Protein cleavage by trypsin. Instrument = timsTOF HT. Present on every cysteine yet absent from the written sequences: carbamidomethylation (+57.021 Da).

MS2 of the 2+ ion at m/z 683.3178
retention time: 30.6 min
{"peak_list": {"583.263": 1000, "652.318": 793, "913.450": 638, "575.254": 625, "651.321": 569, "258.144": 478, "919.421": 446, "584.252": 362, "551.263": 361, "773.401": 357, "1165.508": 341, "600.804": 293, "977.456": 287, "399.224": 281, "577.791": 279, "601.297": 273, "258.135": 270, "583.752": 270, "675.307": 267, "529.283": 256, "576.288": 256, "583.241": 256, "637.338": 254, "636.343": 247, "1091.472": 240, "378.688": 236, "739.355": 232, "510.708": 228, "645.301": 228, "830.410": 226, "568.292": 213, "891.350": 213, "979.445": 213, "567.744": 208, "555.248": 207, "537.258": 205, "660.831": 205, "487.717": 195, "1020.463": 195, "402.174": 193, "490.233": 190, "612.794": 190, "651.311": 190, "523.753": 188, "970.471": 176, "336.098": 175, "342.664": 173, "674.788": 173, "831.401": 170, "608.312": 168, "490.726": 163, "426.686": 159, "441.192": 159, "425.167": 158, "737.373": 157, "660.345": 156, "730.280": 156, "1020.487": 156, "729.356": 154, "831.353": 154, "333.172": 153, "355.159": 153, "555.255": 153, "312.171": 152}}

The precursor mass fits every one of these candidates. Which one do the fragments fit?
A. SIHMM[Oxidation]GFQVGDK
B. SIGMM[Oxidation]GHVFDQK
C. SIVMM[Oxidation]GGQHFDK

Option B. A count of matched b and y ions gives 2 for A, 9 for B and 2 for C.

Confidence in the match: confident
Marked peaks: 537.258: y4, 636.343: y5, 773.401: y6, 830.410: y7, 977.456: y8, 1165.508: y10, 583.263: y10++, 258.144: b3, 1091.472: b10, 378.688: y6-NH3++, 551.263: y10-CH4SO++, 651.321: parent-CH4SO++, 441.192: int M[Oxidation]GHV, 490.233: int VFDQ